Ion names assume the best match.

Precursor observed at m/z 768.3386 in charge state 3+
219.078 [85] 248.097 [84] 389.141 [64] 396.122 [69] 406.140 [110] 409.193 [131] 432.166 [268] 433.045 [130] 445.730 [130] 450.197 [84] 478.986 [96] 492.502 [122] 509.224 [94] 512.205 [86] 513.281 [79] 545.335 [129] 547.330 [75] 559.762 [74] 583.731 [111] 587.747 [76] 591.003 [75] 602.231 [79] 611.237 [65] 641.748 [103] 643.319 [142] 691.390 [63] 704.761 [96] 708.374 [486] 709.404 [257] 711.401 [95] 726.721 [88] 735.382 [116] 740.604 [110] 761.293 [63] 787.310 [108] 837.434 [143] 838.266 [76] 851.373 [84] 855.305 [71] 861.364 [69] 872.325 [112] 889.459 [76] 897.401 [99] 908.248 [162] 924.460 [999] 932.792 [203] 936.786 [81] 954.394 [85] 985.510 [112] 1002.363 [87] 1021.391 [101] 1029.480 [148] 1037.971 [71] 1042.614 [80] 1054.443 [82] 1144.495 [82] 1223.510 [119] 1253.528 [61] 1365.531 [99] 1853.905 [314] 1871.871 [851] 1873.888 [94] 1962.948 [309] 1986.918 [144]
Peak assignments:
* 545.335 = y5
* 837.434 = y7
* 924.460 = y8
* 1871.871 = y16
* 872.325 = b8
* 1853.905 = y16-H2O
* 855.305 = b8-NH3
* 1002.363 = b9-NH3
* 219.078 = a2
Candidate sequences:
#1 DMANPNDNFFNVSEYGLDLK | 0.90
Calculated mass: 2302.0212 Da | Precursor mass error: -11.8 ppm | Intensity explained: 31% | Bonds covered: 5 of 19 | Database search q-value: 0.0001 | Residues the ladder does not order: D1-N4, P5-N8, F9-V12, E14-Y15, G16-K20

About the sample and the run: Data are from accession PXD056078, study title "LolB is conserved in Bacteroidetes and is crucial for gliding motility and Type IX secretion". The sample was taken from Flavobacterium johnsoniae. Proteolysis: trypsin. Acquisition instrument: timsTOF Pro.